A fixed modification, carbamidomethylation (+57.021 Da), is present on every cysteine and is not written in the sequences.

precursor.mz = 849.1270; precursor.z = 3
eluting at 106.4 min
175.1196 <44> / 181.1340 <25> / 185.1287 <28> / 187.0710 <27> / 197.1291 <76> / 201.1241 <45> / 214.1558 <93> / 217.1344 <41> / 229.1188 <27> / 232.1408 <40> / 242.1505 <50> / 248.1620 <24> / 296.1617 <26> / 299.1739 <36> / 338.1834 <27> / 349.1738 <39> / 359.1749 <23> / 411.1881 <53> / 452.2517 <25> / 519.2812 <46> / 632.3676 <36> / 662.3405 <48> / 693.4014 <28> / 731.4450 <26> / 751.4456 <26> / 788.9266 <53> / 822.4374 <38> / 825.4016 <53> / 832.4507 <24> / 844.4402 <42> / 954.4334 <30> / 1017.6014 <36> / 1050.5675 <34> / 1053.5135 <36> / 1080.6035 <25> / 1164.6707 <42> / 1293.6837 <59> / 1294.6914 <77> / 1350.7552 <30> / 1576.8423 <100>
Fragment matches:
  201.12 a2
  229.12 b2
  452.25 y4
  693.40 y6
  751.45 b7
  822.44 y7
  1080.60 b10
  1293.68 y11
  1294.69 y11 iso1
Proposed sequence: VEKPSPIIDTATPFNLELQGTFK (90%)
Chemical formula: C117H185N27O36 | Monoisotopic mass: 2544.3476 Da | Precursor error: +4.6 ppm | Matched intensity: 21% | Residues whose order the peaks leave open: V1-E2, K3-I7, I8-T10, A11-T12, P13-L16, L18-Q19, G20-K23

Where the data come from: The material is from Bombyx mori. Conditions of this sample: material: whole animal; time: pupa, day 3 post-pupation; stage: pupa. The peptides come from proteins digested with trypsin. Instrument: Orbitrap Exploris 480, HCD.